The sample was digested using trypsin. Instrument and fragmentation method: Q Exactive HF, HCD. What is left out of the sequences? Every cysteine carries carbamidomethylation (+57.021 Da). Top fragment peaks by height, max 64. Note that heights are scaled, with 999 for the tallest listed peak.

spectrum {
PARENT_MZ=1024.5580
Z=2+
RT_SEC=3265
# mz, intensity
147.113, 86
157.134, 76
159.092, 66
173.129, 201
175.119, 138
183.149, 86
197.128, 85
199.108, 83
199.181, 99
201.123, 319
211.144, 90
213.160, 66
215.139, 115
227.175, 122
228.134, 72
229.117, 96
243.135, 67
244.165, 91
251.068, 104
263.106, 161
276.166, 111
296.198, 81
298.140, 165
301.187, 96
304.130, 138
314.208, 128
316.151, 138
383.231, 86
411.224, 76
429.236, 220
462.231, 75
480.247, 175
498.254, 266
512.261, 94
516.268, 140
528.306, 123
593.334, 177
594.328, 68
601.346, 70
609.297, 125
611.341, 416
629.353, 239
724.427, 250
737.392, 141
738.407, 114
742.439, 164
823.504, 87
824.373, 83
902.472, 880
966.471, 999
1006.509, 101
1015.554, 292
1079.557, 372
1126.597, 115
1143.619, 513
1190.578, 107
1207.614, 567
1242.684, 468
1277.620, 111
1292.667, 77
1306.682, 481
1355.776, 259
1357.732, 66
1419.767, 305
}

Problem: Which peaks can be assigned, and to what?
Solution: [(175.119, "y1 +R"), (276.166, "y2 +T"), (462.231, "y4 +GE"), (609.297, "y5 +F"), (966.471, "y8 +PLM[Oxidation]"), (1079.557, "y9 +I"), (1207.614, "y10 +Q"), (1306.682, "y11 +V"), (1419.767, "y12 +L"), (201.123, "b2 +TV"), (314.208, "b3 +I"), (429.236, "b4 +D"), (516.268, "b5 +S"), (629.353, "b6 +L"), (742.439, "b7 +L"), (902.472, "y8-CH4SO"), (1143.619, "y10-CH4SO"), (1190.578, "y10-NH3"), (1242.684, "y11-CH4SO"), (1355.776, "y12-CH4SO"), (296.198, "b3-H2O"), (411.224, "b4-H2O"), (498.254, "b5-H2O"), (611.341, "b6-H2O"), (724.427, "b7-H2O"), (173.129, "a2"), (1015.554, "parent-H2O++"), (183.149, "internal IP-CO"), (199.181, "internal LL-CO"), (211.144, "internal IP"), (213.160, "internal VI"), (227.175, "internal LL"), (228.134, "internal VQ"), (229.117, "internal ID"), (298.140, "internal IDS-H2O"), (316.151, "internal IDS")]

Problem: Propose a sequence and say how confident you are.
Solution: TVIDSLLVQIPLM[Oxidation]FGETR
Est. probability: 0.99

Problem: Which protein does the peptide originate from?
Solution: VWFA domain-containing protein (pdam_00022873, A0A3M6UNX9, Pocillopora damicornis), residues 733 to 750; number of other genes with the same peptide: 1.

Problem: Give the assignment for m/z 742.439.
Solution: The identity of the m/z 742.439 peak is b7: the first 7 residues (TVIDSLL), charge 1+.

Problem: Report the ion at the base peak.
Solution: That peak, m/z 966.471, is y8: the last 8 residues (PLMFGETR), charge 1+.